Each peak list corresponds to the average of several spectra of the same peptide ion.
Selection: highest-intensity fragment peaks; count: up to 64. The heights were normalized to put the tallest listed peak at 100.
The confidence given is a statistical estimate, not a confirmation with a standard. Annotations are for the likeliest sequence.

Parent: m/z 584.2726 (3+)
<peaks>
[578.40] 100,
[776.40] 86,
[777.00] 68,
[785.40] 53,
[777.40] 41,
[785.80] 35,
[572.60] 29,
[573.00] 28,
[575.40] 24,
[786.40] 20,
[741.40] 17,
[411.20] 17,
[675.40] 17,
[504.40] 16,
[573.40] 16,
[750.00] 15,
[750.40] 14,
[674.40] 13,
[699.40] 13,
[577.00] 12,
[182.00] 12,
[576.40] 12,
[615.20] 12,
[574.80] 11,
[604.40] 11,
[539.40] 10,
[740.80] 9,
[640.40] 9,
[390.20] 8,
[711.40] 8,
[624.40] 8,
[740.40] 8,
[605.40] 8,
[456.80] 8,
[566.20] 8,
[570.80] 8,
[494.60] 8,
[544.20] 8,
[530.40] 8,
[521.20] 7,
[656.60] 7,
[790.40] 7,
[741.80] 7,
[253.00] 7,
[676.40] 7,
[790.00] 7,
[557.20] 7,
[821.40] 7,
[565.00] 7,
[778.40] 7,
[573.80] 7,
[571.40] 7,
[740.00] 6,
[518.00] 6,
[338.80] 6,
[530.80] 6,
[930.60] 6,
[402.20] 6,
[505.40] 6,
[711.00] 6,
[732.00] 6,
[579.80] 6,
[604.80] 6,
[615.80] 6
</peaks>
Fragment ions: 182.00 [y1 +Y] | 390.20 [y3 +HA] | 504.40 [y4 +N] | 575.40 [y5 +A] | 674.40 [y6 +V] | 821.40 [y7 +F] | 411.20 [y7^2] | 604.40 [y11^2] | 675.40 [y13^2 +AA] | 711.00 [y14^2 +A] | 790.00 [y16^2 +TG] | 402.20 [b5] | 544.20 [b7 +AA] | 930.60 [b11] | 539.40 [b12^2 +F] | 624.40 [b14^2 +VA] | 750.00 [b16^2 +NH] | 785.40 [b17^2 +A] | 776.40 [b17-18^2] | 578.40 [parent-18^3] | 505.40 [y4 M+1] | 576.40 [y5 M+1]
Putative peptide: GDTGAAAGESLFVANHAY 0.99
Modified residues: none
Explained intensity: 46%
Bond coverage: 11 of 17

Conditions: Source species: Danio rerio. Fragmentation by CID. Low-resolution MS/MS; allow 0.5 m/z on fragment masses.